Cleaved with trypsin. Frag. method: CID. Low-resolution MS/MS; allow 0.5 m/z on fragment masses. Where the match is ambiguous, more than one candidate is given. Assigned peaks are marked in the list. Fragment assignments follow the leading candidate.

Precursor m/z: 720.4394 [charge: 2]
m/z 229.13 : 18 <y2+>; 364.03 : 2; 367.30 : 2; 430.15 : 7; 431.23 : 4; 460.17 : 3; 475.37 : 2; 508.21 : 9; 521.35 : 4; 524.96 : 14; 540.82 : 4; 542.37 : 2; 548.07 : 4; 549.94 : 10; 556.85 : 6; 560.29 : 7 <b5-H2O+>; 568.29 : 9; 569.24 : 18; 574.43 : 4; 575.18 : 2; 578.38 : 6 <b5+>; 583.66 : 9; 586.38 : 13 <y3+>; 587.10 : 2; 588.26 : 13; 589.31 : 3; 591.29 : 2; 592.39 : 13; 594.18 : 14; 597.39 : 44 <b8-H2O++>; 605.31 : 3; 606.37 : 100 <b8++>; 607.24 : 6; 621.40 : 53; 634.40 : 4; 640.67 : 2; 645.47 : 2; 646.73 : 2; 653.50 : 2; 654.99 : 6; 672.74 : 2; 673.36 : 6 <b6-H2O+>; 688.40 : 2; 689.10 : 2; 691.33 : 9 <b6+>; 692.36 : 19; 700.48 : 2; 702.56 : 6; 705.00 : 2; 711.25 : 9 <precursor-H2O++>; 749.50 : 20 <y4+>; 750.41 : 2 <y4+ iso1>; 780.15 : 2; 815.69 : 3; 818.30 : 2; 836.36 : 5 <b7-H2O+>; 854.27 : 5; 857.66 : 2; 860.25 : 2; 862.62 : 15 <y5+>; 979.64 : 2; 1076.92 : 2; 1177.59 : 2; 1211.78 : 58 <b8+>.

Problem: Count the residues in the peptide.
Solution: The peptide has 10 residues.

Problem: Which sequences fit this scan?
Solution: YVTTLLYK[TMT6plex]PI [99%]

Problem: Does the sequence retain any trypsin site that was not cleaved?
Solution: Missed sites: 0.

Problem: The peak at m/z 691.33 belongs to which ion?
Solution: Assignment for m/z 691.33: b6+, i.e. the first 6 residues (YVTTLL), charge 1+.

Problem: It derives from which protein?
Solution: 5'-AMP-activated protein kinase subunit beta-1 (PRKAB1, Q9Y478, Homo sapiens), residues 261 to 270 (other genes whose proteins hold it: 3).

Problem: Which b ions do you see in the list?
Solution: b5, b6 and b8.